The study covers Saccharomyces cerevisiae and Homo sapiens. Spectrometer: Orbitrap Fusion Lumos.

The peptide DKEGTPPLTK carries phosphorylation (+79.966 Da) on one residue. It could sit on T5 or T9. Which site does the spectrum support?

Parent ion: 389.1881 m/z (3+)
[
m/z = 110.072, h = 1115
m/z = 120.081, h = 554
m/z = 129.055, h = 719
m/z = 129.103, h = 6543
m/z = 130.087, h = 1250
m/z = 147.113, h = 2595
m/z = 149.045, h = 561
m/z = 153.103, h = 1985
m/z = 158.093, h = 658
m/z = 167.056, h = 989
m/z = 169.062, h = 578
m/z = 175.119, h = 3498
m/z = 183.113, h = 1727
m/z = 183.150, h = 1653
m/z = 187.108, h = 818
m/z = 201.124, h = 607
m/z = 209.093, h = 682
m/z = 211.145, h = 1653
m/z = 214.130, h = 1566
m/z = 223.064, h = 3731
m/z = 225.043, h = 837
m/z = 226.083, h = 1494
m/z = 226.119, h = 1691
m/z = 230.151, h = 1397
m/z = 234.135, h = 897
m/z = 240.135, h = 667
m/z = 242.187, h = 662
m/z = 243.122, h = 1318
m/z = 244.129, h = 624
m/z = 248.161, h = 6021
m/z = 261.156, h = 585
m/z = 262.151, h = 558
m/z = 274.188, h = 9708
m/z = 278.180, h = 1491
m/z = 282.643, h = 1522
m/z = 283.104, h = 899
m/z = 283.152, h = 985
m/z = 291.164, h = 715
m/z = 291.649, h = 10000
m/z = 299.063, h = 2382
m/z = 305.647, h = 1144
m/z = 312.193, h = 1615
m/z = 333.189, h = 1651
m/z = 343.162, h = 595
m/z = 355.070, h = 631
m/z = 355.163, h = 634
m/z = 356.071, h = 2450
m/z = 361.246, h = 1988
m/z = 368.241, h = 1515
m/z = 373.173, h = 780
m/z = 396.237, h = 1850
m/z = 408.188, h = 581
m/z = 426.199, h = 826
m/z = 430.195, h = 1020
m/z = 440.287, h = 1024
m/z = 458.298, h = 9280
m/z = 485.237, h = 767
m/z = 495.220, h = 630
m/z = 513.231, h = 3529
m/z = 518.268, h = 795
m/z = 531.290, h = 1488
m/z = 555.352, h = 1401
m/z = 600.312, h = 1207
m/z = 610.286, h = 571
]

T5 fits y2 at 248.161, y3 at 361.246 and y4 at 458.298; the alternative, T9, fails to. The answer is T5, corresponding to DKEGT(+79.97)PPLTK.

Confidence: almost certain, 99%
Peaks accounted for: 129.103 y1-H2O, 130.087 y1-NH3, 147.113 y1, 226.119 b2-H2O, 230.151 y2-H2O, 244.129 b2, 248.161 y2, 278.180 y5 2+, 305.647 b6-H3PO4 2+, 312.193 int. PLT, 355.163 b3-H2O, 361.246 y3, 373.173 b3, 430.195 b4, 440.287 y4-H2O, 458.298 y4, 513.231 b5-H3PO4, 555.352 y5, 610.286 b6-H3PO4